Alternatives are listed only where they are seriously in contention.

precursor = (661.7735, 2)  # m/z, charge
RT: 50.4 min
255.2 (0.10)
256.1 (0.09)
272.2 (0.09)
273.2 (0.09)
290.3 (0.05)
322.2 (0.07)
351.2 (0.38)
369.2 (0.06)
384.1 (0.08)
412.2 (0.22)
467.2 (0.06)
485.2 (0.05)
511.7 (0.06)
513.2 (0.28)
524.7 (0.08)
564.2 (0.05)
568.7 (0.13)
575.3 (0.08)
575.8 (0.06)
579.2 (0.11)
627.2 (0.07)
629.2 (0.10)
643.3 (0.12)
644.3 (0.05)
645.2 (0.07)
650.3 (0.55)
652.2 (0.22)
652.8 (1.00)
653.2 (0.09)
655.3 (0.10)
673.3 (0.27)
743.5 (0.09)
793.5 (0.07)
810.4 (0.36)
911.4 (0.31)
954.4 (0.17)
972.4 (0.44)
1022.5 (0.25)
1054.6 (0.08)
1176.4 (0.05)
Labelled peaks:
y3: 351.2
y6: 650.3
y7: 810.4
y8: 911.4
y9^2: 524.7
b3: 412.2
b4: 513.2
b5: 673.3
b8: 972.4
b10: 1176.4
b5-H2O: 655.3
b8-H2O: 954.4
a3: 384.1
a4: 485.2
a5: 645.2
precursor-H2O^2: 652.8
Best match: [Gln->pyro-Glu]-QYHTC[Carbamidomethyl]PSDFGK - 99%
Modified residues: cyclisation to pyroglutamate on the N-terminus and carbamidomethylation on C5; Elemental formula: C58H79N15O19S; Backbone bonds with an ion: 6 of 10; From protein: ShKT domain-containing protein (AB1Y20_022806, A0AB34JET2); Protein positions: 66-76; Organism: Prymnesium parvum; Measured neutral mass: 1321.532 Da; Residues the ladder does not order: Q1-Y2, P6-D8, F9-G10

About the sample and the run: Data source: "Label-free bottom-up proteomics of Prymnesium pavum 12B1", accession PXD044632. The sample was obtained from Prymnesium parvum. Protein cleavage by trypsin. The measurements used Orbitrap Fusion as the mass spectrometer and CID for fragmentation. Fragments were measured at unit resolution, so match them within 0.5 m/z.